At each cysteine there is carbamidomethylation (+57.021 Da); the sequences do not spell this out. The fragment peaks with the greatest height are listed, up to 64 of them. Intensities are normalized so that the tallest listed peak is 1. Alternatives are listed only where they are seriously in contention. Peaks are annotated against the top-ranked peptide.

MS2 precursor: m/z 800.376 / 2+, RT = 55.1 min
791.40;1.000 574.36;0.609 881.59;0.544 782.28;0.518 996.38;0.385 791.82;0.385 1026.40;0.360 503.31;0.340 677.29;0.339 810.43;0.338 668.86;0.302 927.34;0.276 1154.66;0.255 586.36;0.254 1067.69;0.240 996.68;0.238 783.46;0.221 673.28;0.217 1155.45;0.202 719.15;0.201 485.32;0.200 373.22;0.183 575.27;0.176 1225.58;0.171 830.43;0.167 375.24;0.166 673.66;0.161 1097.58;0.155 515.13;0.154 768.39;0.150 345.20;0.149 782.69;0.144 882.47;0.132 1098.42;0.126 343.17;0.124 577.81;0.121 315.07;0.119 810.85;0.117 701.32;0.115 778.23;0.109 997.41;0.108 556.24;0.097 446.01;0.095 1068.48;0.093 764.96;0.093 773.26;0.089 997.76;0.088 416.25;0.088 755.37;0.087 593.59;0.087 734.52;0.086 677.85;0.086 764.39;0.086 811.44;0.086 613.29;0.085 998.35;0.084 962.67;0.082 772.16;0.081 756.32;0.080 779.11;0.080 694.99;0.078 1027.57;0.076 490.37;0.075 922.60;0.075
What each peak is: p-H2O++ at 791.40, y6 at 574.36, y9 at 881.59, y10 at 996.38, b10 at 1026.40, y5 at 503.31, y14++ at 677.29, y8 at 810.43, b9 at 927.34, y12 at 1154.66, y11 at 1067.69, y7 at 673.28, b7 at 719.15, y5-H2O at 485.32, y6 isotope at 575.27, y13 at 1225.58, b3 at 375.24, b11 at 1097.58, b5-H2O at 515.13, y3 at 345.20, y9 isotope at 882.47, b11 isotope at 1098.42, y12++ at 577.81, b7-H2O at 701.32, y6-H2O at 556.24, b4 at 446.01, b8-NH3 at 773.26, y4 at 416.25, y13++ at 613.29, b8-H2O at 772.16, b10 isotope at 1027.57
First choice: MDQASADAHVASALGR
Reliability: secure
Other candidates: -
Modifications: none | Calculated mass: 1598.7471 Da | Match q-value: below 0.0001 | Protein match: 3-hydroxyacyl-CoA dehydrogenase (AB1Y20_015011, A0AB34JVU8) | Protein positions: 81-96

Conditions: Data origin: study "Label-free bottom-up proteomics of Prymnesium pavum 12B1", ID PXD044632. This sample is of Prymnesium parvum origin. Protease for the digest: trypsin. For these measurements the instrument was Orbitrap Fusion and fragmentation was done by CID. Fragment m/z values are accurate only to about 0.5.